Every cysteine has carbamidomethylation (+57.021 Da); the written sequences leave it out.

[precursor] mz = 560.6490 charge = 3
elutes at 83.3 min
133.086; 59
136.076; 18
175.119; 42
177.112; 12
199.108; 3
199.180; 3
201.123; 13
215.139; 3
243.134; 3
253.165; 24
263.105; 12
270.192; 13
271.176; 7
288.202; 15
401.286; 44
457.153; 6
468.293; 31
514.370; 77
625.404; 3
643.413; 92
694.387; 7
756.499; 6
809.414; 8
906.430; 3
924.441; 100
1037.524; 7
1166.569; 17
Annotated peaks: y1 = 175.12 | y2 = 288.20 | y3 = 401.29 | y4 = 514.37 | y5 = 643.41 | y6 = 756.50 | b2 = 270.19 | b4 = 468.29 | b6 = 694.39 | b7 = 809.41 | b8 = 924.44 | b9 = 1037.52 | b10 = 1166.57 | y2-NH3 = 271.18 | y5-H2O = 625.40 | b2-NH3 = 253.17 | b8-H2O = 906.43 | internal PT = 199.11 | internal LE-CO = 215.14 | internal LE = 243.13 | internal PEDN[+0.9840] = 457.15
Putative peptide: LRPTPEDN[+0.9840]LEIILR
Estimated confidence: secure, 99%
PTMs: deamidation on N8
Share of listed intensity explained: 82%
Backbone bonds with an ion: 10 of 13
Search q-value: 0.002
Precursor neutral mass: 1678.925 Da

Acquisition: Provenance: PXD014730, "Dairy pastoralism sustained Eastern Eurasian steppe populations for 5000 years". Conditions of this sample: organism: Homo sapiens (ancient); material: dental calculus; extract: demineralized, SP3 protein extraction. Proteins were cut into peptides with trypsin. Spectra from Q Exactive.